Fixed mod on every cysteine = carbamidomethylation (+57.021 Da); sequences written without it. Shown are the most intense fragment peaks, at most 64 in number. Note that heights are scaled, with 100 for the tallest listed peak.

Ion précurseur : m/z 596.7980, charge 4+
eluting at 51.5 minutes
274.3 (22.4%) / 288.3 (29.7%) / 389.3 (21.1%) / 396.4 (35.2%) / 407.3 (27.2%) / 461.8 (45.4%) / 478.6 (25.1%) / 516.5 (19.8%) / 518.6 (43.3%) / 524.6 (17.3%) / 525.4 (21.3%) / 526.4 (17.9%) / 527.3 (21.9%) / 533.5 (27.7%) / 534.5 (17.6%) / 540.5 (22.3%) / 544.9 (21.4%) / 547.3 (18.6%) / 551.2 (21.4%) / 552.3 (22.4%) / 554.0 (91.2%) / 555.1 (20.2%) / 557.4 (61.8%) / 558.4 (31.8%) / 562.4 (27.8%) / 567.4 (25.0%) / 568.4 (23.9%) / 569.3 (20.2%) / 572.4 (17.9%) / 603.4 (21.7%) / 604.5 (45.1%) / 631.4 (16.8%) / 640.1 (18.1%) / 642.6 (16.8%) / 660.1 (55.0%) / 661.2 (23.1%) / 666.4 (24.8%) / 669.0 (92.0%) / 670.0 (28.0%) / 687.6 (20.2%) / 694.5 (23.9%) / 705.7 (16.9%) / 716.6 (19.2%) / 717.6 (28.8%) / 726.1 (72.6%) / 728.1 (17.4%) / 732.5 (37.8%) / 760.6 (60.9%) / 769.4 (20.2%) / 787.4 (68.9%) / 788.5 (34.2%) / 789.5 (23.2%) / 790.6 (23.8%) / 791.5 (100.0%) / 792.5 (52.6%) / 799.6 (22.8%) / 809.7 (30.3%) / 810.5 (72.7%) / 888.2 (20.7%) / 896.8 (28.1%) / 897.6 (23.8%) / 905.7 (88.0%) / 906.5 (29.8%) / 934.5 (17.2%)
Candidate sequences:
1) [Acetyl]-LNHPAPDFNETALMPNGTFKK, 85%
Modified residues: acetylation on the N-terminus
Elemental formula: C107H162N28O32S
Monoisotopic mass: 2383.1631 Da
Precursor mass error: -0.1 ppm
Bonds covered: 11 of 20
Observed mass: 2383.163 Da
Marked peaks: 694.5 y6+ | 791.5 y7+ | 396.4 y7++ | 461.8 y8++ | 518.6 y9++ | 554.0 y10++ | 604.5 y11++ | 669.0 y12++ | 726.1 y13++ | 799.6 y14++ | 905.7 y16++ | 407.3 b3+ | 288.3 b5++ | 787.4 b7+ | 934.5 b8+ | 640.1 b11++ | 389.3 b3-H2O+ | 769.4 b7-H2O+ | 788.5 b7+ iso1 | 792.5 y7+ iso1

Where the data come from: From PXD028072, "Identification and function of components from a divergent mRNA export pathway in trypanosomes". Biological source: Trypanosoma cruzi Dm28c. Experimental condition: strain: Dm28c; genotype: wild type. Digestion of the proteins employed trypsin. Measurements were performed with LTQ Orbitrap XL ETD as the instrument. MS2 resolution: low (0.5 m/z tolerance).